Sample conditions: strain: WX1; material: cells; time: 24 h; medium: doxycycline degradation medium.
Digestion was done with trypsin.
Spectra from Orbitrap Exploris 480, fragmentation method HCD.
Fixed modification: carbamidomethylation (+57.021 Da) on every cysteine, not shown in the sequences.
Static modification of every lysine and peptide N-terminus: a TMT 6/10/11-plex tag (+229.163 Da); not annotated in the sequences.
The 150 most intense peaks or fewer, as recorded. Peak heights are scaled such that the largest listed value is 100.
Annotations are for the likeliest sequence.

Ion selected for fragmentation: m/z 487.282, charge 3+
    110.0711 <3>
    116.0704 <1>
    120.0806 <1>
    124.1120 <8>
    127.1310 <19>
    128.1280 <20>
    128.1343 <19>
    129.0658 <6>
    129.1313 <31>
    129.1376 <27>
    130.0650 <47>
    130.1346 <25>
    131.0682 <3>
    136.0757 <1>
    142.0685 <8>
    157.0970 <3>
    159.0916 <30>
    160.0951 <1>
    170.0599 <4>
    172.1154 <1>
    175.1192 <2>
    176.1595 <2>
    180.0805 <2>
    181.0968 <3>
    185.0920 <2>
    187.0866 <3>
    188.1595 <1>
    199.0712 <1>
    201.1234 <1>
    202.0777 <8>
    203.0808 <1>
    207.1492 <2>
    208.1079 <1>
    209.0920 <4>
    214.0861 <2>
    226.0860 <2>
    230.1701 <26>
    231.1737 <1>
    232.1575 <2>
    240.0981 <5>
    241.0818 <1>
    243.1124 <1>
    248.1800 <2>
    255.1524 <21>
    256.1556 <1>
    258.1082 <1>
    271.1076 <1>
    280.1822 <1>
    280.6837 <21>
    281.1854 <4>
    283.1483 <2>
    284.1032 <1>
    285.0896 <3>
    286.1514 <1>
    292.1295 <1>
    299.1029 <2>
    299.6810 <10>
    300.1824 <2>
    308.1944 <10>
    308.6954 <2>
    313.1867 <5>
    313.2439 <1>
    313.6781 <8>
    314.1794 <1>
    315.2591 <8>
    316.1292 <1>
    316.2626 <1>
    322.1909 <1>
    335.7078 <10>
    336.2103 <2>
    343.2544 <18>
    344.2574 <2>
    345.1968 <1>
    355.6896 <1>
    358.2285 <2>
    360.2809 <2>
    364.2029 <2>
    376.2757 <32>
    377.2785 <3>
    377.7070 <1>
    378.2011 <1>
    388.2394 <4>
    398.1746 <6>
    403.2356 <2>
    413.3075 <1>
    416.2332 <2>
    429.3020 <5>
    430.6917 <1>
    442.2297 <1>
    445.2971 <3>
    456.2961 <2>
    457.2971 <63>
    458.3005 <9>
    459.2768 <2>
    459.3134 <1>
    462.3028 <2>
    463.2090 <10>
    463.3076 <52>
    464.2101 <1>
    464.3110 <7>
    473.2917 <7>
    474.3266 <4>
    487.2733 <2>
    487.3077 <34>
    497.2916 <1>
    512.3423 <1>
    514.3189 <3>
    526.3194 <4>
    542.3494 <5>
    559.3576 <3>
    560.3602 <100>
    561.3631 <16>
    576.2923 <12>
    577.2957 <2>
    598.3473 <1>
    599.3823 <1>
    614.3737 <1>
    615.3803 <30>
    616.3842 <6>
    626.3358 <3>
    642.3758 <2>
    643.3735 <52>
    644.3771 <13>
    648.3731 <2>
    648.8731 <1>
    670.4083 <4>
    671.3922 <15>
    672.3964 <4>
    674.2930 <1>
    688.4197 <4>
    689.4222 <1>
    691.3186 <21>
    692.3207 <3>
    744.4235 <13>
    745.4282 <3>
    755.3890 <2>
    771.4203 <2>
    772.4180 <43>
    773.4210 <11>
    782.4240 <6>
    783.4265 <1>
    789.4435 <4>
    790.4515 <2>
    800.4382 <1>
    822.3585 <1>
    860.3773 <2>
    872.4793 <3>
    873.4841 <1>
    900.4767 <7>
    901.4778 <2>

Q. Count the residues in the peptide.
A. A total of 8 residues.

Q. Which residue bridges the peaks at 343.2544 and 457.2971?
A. A residue mass of 114.0429, that of asparagine (N), matches the observed gap of 114.0427.

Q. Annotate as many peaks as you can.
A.
- y1 +K, 376.28
- y2 +S, 463.31
- y2 2+, 232.16
- y3 +P, 560.36
- y3 2+, 280.68
- y4 +Q, 688.42
- b1 +I, 343.25
- b2 +N, 457.30
- b3 +W, 643.37
- b4 +E, 772.42
- b5 +Q, 900.48
- y2-H2O, 445.30
- y3-H2O, 542.35
- y4-H2O, 670.41
- y4-NH3, 671.39
- y4-H2O 2+, 335.71
- y5-NH3, 800.44
- b4-NH3, 755.39
- a1, 315.26
- a2, 429.30
- a3, 615.38
- a4, 744.42
- a5, 872.48
- internal-PS-CO, 157.10
- internal-PS, 185.09
- internal-EQ-H2O, 240.10
- internal-EQ, 258.11
- internal-WE, 316.13
- imm. W, 159.09
- tag ion, 230.17
- reporter ion, 127.13
- reporter ion, 128.13
- reporter ion, 128.13
- reporter ion, 129.13
- reporter ion, 129.14
- reporter ion, 130.13
- imm. W isotope, 160.10
- tag ion isotope, 231.17
- y3 2+ isotope, 281.19
- a1 isotope, 316.26
- y4-H2O 2+ isotope, 336.21
- b1 isotope, 344.26
- y1 isotope, 377.28
- b2 isotope, 458.30
- y2 isotope, 464.31
- y3 isotope, 561.36
- a3 isotope, 616.38
- b3 isotope, 644.38
- y4-NH3 isotope, 672.40
- y4 isotope, 689.42
- a4 isotope, 745.43
- b4 isotope, 773.42
- a5 isotope, 873.48
- b5 isotope, 901.48

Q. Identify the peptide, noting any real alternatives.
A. INWEQPSK (99%)

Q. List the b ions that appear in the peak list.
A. b1, b2, b3, b4 and b5.

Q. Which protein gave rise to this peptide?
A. Methionyl-tRNA formyltransferase (fmt, A0A411DK59, Chryseobacterium indologenes), residues 214 to 221.

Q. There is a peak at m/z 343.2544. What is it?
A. That's b1 at m/z 343.2544, in other words the first residue (I), charge 1+.